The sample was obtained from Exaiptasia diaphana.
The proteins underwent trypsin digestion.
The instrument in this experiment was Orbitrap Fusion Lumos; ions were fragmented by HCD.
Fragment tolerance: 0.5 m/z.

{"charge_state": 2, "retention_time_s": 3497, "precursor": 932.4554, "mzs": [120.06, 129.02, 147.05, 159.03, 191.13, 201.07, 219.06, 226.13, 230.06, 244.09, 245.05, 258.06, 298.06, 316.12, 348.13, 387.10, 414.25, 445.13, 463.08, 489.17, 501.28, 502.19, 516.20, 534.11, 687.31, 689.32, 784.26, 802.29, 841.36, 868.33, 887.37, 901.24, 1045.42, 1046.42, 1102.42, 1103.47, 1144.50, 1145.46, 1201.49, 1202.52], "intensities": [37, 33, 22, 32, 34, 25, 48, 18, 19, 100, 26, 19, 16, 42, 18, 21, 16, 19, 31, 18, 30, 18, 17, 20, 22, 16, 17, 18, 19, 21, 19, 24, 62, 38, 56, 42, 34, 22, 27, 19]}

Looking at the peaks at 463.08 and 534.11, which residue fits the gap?
That is a gap of 71.03, so it matches alanine (A) (residue mass 71.04).

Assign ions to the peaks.
129.02 y1-H2O+ | 147.05 y1+ | 191.13 a2+ | 201.07 b2-H2O+ | 219.06 b2+ | 226.13 y2-H2O+ | 244.09 y2+ | 348.13 b3+ | 414.25 y4+ | 445.13 b4-H2O+ | 463.08 b4+ | 501.28 y5+ | 516.20 b5-H2O+ | 534.11 b5+ | 687.31 y6+ | 802.29 b8-NH3+ | 887.37 y8+ | 1045.42 y10+ | 1046.42 y10+ isotope | 1102.42 y11+ | 1103.47 y11+ isotope | 1201.49 y12+ | 1202.52 y12+ isotope

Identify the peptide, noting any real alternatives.
FAEDAEVGSATVE(+57.02)SGIPK
ID confidence: probable

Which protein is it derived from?
Phosphoglycerate kinase (A0A913XBW2), residues 292 to 309.

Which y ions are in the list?
y1, y2, y4, y5, y6, y8, y10, y11 and y12.

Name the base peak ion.
The ion observed at m/z 244.09 is y2+. It represents the last 2 residues (PK), charge 1+.